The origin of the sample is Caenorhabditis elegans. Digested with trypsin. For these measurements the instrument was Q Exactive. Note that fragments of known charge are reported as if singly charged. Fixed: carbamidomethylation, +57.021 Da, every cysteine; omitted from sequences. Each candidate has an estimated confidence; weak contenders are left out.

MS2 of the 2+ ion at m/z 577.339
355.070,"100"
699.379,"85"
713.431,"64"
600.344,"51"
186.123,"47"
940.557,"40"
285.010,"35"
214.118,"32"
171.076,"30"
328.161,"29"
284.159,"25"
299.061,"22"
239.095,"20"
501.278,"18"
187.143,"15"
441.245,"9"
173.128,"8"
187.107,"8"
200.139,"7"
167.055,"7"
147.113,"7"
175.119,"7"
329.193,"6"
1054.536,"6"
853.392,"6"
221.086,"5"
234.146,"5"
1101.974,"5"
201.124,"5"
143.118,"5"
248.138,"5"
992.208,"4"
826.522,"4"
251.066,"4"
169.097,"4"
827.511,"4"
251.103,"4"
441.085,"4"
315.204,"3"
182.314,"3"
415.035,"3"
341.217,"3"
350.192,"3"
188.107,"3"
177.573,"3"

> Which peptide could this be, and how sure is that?
NVNILVATPGR
Confidence in the match: 99%
Other possibilities: nothing close

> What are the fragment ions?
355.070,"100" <?>
699.379,"85" <?>
713.431,"64" <y7>
600.344,"51" <y6>
186.123,"47" <a2>
940.557,"40" <y9>
285.010,"35" <?>
214.118,"32" <b2>
171.076,"30" <?>
328.161,"29" <b3>
284.159,"25" <?>
299.061,"22" <?>
239.095,"20" <?>
501.278,"18" <y5>
187.143,"15" <?>
441.245,"9" <b4>
173.128,"8" <?>
187.107,"8" <?>
200.139,"7" <?>
167.055,"7" <?>
147.113,"7" <?>
175.119,"7" <y1>
329.193,"6" <y3>
1054.536,"6" <?>
853.392,"6" <?>
221.086,"5" <?>
234.146,"5" <?>
1101.974,"5" <?>
201.124,"5" <?>
143.118,"5" <?>
248.138,"5" <?>
992.208,"4" <?>
826.522,"4" <y8>
251.066,"4" <?>
169.097,"4" <?>
827.511,"4" <?>
251.103,"4" <?>
441.085,"4" <?>
315.204,"3" <?>
182.314,"3" <?>
415.035,"3" <?>
341.217,"3" <NIL internal>
350.192,"3" <?>
188.107,"3" <?>
177.573,"3" <?>

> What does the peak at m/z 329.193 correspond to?
That's y3 at m/z 329.193, in other words the last 3 residues (PGR), charge 1+.

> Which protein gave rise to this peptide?
Probable ATP-dependent RNA helicase DDX55 homolog (ZK512.2, P34640), residues 131 to 141 (other genes whose proteins hold it: 1).

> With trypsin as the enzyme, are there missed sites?
None were missed.